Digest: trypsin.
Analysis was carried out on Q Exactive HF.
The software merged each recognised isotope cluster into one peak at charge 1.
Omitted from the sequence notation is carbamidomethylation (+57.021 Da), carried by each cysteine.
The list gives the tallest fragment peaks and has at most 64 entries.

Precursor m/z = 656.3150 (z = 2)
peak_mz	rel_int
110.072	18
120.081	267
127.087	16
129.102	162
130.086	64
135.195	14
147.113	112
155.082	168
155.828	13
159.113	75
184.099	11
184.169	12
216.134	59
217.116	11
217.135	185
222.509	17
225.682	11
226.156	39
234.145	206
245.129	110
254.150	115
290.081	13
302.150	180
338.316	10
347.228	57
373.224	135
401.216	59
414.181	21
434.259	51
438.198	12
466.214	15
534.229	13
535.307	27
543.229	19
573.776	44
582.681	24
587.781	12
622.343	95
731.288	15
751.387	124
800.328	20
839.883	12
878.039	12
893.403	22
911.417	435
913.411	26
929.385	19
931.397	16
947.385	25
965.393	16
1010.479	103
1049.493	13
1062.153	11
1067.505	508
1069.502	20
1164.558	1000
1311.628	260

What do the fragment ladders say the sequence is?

The neutral mass calculated from the precursor m/z 656.3150 and charge 2+ is 1310.615 Da.

Here is the y series, read from the C-terminus and starting from water plus a proton (19.018):
y1 147.113: +128.095 = K
y2 234.145: +87.032 = S
y3 347.228: +113.083 = L/I
y4 434.259: +87.031 = S
y5 535.307: +101.048 = T
y6 622.343: +87.036 = S
y7 751.387: +129.044 = E
y8 911.417: +160.030 = C(+57.02)
y9 1010.479: +99.062 = V
y10 1067.505: +57.026 = G
y11 1164.558: +97.053 = P
Gap between the last y ion and the whole peptide (MH+): 147.06 = F

b ions: N-terminus first, starting mass one proton (1.007):
b2 245.129: +244.122 = a gap consistent with F + P, or L/I + M
b3 302.150: +57.021 = G
b4 401.216: +99.066 = V
b 965.393: +564.177 = unidentified residues
Going from the last b ion to the whole peptide (MH+ minus water): 328.22 = unidentified residues

The matched peptide reads FPGVCESTSLSK and has a calculated mass of 1310.618 Da. Note that the steps do not separate L from I.

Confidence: confident, 99%
Assigned peaks: y1 = 147.11 | y2 = 234.15 | y3 = 347.23 | y4 = 434.26 | y5 = 535.31 | y6 = 622.34 | y7 = 751.39 | y8 = 911.42 | y9 = 1010.48 | y10 = 1067.51 | y11 = 1164.56 | b2 = 245.13 | b3 = 302.15 | b4 = 401.22 | b9 = 965.39 | y1-H2O = 129.10 | y1-NH3 = 130.09 | y2-H2O = 216.13 | y2-NH3 = 217.12 | y8-H2O = 893.40 | y10-H2O = 1049.49 | y11-H2O 2+ = 573.78 | b5-H2O = 543.23 | b9-H2O = 947.39 | a2 = 217.14 | a4 = 373.22 | parent = 1311.63 | PG-CO internal = 127.09 | PG internal = 155.08 | PGV internal = 254.15 | CE internal = 290.08 | PGVC internal = 414.18 | immonium F = 120.08